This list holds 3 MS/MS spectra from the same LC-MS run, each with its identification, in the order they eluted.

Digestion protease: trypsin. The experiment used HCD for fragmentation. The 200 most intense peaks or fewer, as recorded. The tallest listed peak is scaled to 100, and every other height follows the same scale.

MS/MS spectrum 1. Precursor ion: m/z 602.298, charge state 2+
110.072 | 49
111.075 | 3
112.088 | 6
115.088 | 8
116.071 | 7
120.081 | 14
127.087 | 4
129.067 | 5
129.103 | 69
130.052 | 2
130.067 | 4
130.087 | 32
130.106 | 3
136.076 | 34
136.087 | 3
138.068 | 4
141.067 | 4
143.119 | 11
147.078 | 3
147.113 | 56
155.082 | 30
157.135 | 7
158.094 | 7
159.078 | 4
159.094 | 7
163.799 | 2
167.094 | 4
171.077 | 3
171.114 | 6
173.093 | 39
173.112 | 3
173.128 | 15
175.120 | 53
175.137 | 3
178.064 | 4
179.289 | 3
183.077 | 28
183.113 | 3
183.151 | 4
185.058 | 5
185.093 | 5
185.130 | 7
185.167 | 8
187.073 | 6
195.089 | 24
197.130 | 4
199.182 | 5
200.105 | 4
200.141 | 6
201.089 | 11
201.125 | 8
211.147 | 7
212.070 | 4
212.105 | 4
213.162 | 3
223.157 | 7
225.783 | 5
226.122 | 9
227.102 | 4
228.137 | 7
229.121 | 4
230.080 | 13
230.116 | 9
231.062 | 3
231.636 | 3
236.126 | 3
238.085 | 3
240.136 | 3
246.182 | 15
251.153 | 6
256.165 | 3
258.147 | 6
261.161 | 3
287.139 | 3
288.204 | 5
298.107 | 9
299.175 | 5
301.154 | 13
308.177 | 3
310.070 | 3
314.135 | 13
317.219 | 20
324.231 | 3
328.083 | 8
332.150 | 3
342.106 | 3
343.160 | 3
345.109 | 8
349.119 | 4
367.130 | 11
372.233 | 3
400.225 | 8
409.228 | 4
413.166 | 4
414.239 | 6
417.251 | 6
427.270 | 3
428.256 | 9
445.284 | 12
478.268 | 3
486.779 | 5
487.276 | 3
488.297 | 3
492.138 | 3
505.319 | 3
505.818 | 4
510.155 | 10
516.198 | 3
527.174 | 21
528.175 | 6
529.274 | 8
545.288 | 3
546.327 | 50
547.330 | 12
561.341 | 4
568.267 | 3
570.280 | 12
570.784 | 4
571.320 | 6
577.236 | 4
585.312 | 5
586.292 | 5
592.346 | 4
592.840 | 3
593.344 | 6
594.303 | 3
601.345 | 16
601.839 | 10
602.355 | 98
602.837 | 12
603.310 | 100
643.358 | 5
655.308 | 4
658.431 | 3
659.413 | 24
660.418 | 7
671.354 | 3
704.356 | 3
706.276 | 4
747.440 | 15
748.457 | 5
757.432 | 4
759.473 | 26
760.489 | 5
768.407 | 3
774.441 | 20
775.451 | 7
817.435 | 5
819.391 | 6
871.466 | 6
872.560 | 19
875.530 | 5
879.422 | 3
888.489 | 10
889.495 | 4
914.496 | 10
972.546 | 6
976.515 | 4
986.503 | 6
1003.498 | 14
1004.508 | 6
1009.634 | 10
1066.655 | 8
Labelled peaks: 147.113 = y1; 246.182 = y2; 317.219 = y3; 445.284 = y4; 546.327 = y5; 659.413 = y6; 774.441 = y7; 888.489 = y8; 1003.498 = y9; 201.089 = b2; 129.103 = y1-18; 130.087 = y1-17; 427.270 = y4-18; 428.256 = y4-17; 871.466 = y8-17; 183.077 = b2-18; 298.107 = b3-18; 527.174 = b5-18; 173.093 = a2; 299.175 = QAV internal; 301.154 = TQA internal; 345.109 = DND internal; 400.225 = TQAV internal; 414.239 = ITQA internal; 528.175 = b5-18 13C; 547.330 = y5 13C; 660.418 = y6 13C; 889.495 = y8 13C; 1004.508 = y9 13C
Candidate sequences:
* EADNDITQAVK - 0.99
Modifications: none
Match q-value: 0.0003

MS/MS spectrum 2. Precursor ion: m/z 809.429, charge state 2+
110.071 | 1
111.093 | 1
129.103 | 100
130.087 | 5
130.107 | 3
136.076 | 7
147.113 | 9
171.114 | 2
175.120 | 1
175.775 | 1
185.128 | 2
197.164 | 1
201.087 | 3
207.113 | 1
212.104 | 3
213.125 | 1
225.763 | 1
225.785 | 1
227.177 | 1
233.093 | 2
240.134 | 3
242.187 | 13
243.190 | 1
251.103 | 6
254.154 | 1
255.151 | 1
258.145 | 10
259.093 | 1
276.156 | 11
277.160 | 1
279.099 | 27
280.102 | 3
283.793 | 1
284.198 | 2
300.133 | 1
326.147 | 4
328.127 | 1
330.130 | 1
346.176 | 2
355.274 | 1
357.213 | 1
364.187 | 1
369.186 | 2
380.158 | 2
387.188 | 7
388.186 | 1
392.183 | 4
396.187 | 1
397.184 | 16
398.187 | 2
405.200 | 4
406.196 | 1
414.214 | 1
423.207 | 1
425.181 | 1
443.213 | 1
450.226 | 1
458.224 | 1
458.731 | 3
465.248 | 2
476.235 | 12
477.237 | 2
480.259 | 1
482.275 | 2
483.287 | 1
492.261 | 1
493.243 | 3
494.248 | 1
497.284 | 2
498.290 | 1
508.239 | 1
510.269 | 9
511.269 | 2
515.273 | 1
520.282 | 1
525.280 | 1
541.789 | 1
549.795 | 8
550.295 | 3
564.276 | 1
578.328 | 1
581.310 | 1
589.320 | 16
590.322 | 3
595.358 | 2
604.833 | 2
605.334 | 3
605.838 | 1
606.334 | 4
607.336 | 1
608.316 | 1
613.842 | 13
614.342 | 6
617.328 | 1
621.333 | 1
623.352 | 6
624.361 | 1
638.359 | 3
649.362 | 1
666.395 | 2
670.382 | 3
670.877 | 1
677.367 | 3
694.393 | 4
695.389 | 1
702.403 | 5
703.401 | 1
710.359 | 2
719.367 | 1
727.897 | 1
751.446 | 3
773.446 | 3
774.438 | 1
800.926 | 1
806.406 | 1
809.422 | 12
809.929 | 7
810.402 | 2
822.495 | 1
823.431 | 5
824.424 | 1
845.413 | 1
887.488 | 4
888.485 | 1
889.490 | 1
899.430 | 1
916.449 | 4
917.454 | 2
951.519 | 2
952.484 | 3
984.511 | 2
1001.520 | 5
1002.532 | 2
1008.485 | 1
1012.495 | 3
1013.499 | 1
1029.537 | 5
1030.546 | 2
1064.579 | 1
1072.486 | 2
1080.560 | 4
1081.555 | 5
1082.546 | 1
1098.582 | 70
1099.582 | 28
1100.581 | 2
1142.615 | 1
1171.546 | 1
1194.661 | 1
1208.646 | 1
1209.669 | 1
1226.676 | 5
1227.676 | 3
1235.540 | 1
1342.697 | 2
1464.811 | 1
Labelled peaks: 147.113 = y1; 276.156 = y2; 405.200 = y3; 476.235 = y4; 589.320 = y5; 702.403 = y6; 773.446 = y7; 887.488 = y8; 1001.520 = y9; 1098.582 = y10; 549.795 = y10^2; 1226.676 = y11; 613.842 = y11^2; 670.382 = y12^2; 727.897 = y13^2; 279.099 = b2; 392.183 = b3; 520.282 = b4; 617.328 = b5; 845.413 = b7; 423.207 = b7^2; 916.449 = b8; 458.731 = b8^2; 1029.537 = b9; 515.273 = b9^2; 1142.615 = b10; 1342.697 = b12; 129.103 = y1-18; 130.087 = y1-17; 258.145 = y2-18; 387.188 = y3-18; 458.224 = y4-18; 984.511 = y9-17; 492.261 = y9-18^2; 1080.560 = y10-18; 1081.555 = y10-17; 604.833 = y11-18^2; 605.334 = y11-17^2; 899.430 = b8-17; 251.103 = a2; 364.187 = a3; 800.926 = precursor-17^2; 185.128 = AI internal; 201.087 = AE internal; 212.104 = PN internal; 227.177 = IL internal; 242.187 = IK internal; 259.093 = EE internal; 300.133 = NNA internal; 326.147 = PNN internal; 330.130 = AEE internal; 357.213 = DIK internal; 397.184 = PNNA internal; 443.213 = LAEE internal; 510.269 = PNNAI internal; 623.352 = PNNAIL internal; 136.076 = imm(Y); 130.107 = y1-18 13C; 243.190 = IK internal 13C; 277.160 = y2 13C; 280.102 = b2 13C; 398.187 = PNNA internal 13C; 477.237 = y4 13C; 511.269 = PNNAI internal 13C; 550.295 = y10^2 13C; 590.322 = y5 13C; 605.838 = y11-17^2 13C; 614.342 = y11^2 13C; 624.361 = PNNAIL internal 13C; 703.401 = y6 13C; 888.485 = y8 13C; 889.490 = y8 13C2; 917.454 = b8 13C; 1002.532 = y9 13C; 1030.546 = b9 13C; 1099.582 = y10 13C; 1100.581 = y10 13C2; 1227.676 = y11 13C
Candidate sequences:
* YDIKPNNAILAEEK - 0.99
Modifications: none
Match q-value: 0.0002

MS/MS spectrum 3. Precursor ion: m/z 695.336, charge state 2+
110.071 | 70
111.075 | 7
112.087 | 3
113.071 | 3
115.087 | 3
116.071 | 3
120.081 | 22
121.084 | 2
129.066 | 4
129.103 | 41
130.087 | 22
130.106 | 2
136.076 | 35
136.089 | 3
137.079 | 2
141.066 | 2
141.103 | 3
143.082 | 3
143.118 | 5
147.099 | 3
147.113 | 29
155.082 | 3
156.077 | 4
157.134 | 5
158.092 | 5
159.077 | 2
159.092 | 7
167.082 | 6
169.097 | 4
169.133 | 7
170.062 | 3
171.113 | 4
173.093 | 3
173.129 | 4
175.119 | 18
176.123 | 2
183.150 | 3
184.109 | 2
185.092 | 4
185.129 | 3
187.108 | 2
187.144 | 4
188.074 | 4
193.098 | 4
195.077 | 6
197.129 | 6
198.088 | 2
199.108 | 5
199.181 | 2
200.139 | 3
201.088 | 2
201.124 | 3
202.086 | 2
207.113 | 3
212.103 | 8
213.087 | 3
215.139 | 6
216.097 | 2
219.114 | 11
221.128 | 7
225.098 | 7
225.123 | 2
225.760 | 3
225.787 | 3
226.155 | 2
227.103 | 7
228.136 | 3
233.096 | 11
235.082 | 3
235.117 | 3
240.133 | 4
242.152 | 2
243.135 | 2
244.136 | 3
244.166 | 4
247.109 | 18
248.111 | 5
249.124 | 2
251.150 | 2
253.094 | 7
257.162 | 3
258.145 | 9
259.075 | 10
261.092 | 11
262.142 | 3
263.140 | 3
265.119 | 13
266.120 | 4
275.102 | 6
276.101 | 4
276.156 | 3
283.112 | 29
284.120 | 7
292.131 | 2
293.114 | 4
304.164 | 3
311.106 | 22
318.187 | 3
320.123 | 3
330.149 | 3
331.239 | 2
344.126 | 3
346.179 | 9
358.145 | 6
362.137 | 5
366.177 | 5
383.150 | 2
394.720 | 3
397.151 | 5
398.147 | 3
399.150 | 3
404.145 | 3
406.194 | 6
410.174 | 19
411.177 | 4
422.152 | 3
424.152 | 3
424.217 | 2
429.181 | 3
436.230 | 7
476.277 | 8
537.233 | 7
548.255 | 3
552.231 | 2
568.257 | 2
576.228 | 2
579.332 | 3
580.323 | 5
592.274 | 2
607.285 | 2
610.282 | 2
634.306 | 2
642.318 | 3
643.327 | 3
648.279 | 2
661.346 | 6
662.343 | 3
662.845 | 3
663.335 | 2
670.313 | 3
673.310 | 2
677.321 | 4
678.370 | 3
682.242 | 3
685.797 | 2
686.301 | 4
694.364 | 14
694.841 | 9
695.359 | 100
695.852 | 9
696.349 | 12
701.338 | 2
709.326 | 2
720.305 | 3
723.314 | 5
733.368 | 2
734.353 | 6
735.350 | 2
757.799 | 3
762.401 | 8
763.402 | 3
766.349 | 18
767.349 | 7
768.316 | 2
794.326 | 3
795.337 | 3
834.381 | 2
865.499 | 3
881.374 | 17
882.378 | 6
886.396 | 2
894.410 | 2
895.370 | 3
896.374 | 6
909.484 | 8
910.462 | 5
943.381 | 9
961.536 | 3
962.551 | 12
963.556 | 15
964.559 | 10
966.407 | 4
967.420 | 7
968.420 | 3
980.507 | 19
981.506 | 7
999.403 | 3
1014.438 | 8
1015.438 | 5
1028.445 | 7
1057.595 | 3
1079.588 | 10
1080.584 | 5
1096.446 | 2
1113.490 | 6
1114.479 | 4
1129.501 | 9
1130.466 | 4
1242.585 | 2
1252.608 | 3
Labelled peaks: 147.113 = y1; 276.156 = y2; 476.277 = y4; 661.346 = y6; 762.401 = y7; 909.484 = y8; 980.507 = y9; 1079.588 = y10; 311.106 = b2; 410.174 = b3; 129.103 = y1-18; 130.087 = y1-17; 258.145 = y2-18; 247.109 = b2-64; 346.179 = b3-64; 610.282 = b5-18; 283.112 = a2; 120.081 = imm(F); 136.076 = imm(Y); 121.084 = imm(F) 13C; 130.106 = y1-18 13C; 137.079 = imm(Y) 13C; 248.111 = b2-64 13C; 411.177 = b3 13C; 662.343 = y6 13C; 763.402 = y7 13C; 981.506 = y9 13C; 1080.584 = y10 13C
Candidate sequences:
* M[Oxidation]YVAFTGQSIEK - 0.99
Modifications: oxidation on M1
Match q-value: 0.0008